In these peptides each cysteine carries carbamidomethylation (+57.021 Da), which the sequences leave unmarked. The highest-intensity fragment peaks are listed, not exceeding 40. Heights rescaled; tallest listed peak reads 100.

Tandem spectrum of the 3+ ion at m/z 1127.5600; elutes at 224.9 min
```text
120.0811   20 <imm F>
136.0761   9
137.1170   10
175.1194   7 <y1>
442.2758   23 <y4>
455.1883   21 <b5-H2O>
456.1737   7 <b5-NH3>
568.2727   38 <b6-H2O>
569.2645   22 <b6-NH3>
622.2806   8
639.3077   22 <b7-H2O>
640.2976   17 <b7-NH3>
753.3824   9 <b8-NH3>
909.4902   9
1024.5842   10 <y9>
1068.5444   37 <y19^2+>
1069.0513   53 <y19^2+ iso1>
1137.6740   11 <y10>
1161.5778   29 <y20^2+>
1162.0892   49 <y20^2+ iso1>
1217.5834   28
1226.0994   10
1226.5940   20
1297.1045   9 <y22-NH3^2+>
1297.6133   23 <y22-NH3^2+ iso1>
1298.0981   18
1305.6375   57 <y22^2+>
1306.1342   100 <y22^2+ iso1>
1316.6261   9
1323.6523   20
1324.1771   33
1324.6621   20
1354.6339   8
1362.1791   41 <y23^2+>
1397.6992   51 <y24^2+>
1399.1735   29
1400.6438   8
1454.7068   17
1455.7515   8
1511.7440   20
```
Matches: {"ETGANLAICQWGFDDEANHLLLQNNLPAVR selected as M+1": "high"}
Modified residues: only the fixed ones
Molecular formula: C147H227N43O47S
From protein: T-complex protein 1 subunit epsilon (CCT5, P48643)

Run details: The sample derives from Homo sapiens. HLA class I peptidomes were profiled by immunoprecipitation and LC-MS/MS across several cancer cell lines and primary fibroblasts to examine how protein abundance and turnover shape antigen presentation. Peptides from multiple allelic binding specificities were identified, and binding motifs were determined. Sample conditions: strain: HCT116; material: cells; extract: HLA class I bound peptides (immunoprecipitation). For these spectra the fragmentation method was HCD.